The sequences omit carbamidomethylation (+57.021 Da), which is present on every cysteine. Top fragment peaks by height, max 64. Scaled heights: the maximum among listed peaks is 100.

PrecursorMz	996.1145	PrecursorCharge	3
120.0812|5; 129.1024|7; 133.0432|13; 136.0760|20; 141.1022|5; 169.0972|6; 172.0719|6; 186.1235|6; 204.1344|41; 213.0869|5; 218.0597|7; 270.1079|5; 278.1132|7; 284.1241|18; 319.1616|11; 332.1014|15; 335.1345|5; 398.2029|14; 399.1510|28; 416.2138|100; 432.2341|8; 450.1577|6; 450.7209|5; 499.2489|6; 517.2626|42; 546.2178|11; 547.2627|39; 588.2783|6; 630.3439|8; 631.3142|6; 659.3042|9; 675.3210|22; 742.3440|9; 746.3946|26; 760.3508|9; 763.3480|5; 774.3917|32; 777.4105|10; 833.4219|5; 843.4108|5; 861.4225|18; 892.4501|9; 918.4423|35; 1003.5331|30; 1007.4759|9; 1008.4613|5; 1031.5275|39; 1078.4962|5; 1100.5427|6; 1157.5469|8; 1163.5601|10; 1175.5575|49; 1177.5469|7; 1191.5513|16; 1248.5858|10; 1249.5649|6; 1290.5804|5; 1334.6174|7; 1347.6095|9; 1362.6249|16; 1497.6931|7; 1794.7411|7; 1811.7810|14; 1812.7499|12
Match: RFQDQVSGLCGNYNGDPADDFLTPDGK
Confidence in the match: 99%
Modified residues: only the fixed ones
Molecular formula: C127H188N36O46S
Error: +0.6 ppm
Intensity explained: 91%
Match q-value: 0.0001
Order taken from the database: R1-Q3, G26-K27
Fragment matches:
204.13 y(2)
319.16 y(3)
416.21 y(4)
517.26 y(5)
630.34 y(6)
777.41 y(7)
892.45 y(8)
1007.48 y(9)
1078.50 y(10)
1175.56 y(11)
588.28 y(11)++
1290.58 y(12)
1347.61 y(13)
432.23 b(3)
547.26 b(4)
675.32 b(5)
774.39 b(6)
861.42 b(7)
918.44 b(8)
1031.53 b(9)
1191.55 b(10)
1248.59 b(11)
1362.62 b(12)
763.35 b(13)++
1811.78 b(16)
129.10 y(1)-H2O
186.12 y(2)-H2O
398.20 y(4)-H2O
499.25 y(5)-H2O
1157.55 y(11)-H2O
843.41 b(7)-H2O
450.72 b(8)-H2O++
1794.74 b(16)-NH3
746.39 a(6)
833.42 a(7)
1003.53 a(9)
1163.56 a(10)
141.10 int PA-CO
169.10 int PA
172.07 int GN
213.09 int DP
218.06 int CG
270.11 int GDP
278.11 int NY
284.12 int DPA
332.10 int CGN
335.13 int GNY
399.15 int DPAD
546.22 int PADDF
659.30 int PADDFL
120.08 Imm-F
133.04 Imm-C(cam)
136.08 Imm-Y

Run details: The sample derives from Mus musculus. Sample conditions: material: prostate; treatment: untreated; time: 8 weeks. Enzymatic digestion was performed using trypsin. The spectra come from Q Exactive, and fragmentation was by HCD.